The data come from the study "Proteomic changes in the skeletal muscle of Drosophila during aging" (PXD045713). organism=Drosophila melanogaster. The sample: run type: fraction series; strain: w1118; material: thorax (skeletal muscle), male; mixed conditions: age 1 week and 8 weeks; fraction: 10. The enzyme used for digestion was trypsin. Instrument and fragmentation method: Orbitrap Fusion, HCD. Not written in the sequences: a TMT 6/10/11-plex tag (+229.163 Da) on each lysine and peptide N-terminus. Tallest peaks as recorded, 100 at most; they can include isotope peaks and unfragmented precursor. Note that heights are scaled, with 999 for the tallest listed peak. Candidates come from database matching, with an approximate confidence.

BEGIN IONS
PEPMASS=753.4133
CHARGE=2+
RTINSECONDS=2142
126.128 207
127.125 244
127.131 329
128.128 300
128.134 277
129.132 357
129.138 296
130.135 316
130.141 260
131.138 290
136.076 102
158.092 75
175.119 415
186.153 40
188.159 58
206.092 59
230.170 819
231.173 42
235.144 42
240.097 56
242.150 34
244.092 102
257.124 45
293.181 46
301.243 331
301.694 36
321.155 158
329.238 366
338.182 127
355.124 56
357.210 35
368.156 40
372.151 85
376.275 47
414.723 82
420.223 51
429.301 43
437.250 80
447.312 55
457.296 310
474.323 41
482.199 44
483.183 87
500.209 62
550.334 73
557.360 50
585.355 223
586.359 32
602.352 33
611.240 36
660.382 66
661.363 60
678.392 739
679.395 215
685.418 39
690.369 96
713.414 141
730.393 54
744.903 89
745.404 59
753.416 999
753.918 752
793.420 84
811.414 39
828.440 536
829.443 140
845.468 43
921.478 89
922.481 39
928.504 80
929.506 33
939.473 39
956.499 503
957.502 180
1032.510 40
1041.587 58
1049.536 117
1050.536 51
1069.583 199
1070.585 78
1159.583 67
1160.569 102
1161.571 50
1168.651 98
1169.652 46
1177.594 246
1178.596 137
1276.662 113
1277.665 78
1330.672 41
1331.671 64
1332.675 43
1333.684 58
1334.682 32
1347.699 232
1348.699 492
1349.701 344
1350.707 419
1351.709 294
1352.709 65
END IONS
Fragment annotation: 175.119 [y1]; 338.182 [y2]; 437.250 [y3]; 550.334 [y4]; 678.392 [y5]; 793.420 [y6]; 921.478 [y7]; 1049.536 [y8]; 1177.594 [y9]; 329.238 [b1]; 457.296 [b2]; 585.355 [b3]; 713.414 [b4]; 828.440 [b5]; 956.499 [b6]; 1069.583 [b7]; 1168.651 [b8]; 158.092 [y1-NH3]; 321.155 [y2-NH3]; 420.223 [y3-NH3]; 661.363 [y5-NH3]; 1032.510 [y8-NH3]; 1159.583 [y9-H2O]; 1160.569 [y9-NH3]; 811.414 [b5-NH3]; 939.473 [b6-NH3]; 301.243 [a1]; 429.301 [a2]; 557.360 [a3]; 685.418 [a4]; 928.504 [a6]; 1041.587 [a7]; 744.903 [p-NH3²⁺]; 753.416 [p²⁺]; 242.150 [int. QI]; 244.092 [int. QD]; 257.124 [int. QQ]; 372.151 [int. QQD]; 500.209 [int. QQQD]; 136.076 [Imm-Y]; 230.170 [whole tag]; 126.128 [reporter ion]; 127.125 [reporter ion]; 127.131 [reporter ion]; 128.128 [reporter ion]; 128.134 [reporter ion]; 129.132 [reporter ion]; 129.138 [reporter ion]; 130.135 [reporter ion]; 130.141 [reporter ion]; 131.138 [reporter ion]; 231.173 [whole tag iso1]; 586.359 [b3 iso1]; 679.395 [y5 iso1]; 745.404 [p-NH3²⁺ iso1]; 753.918 [p²⁺ iso1]; 829.443 [b5 iso1]; 922.481 [y7 iso1]; 929.506 [a6 iso1]; 957.502 [b6 iso1]; 1050.536 [y8 iso1]; 1070.585 [b7 iso1]; 1161.571 [y9-NH3 iso1]; 1169.652 [b8 iso1]; 1178.596 [y9 iso1]
Assignment: VQQQDQIVYR
Conf.: 0.90
Chemical formula: C63[13C]4H109N18[15N]O20
Calculated mass: 1504.8201 Da
Error: -5.3 ppm
Share of listed intensity explained: 79%
Cleavages seen: 9 of 9
Protein: Adapter molecule Crk (Crk, Q9XYM0)
Species: Drosophila melanogaster
Observed mass: 1504.812 Da
Residues whose order the peaks leave open: none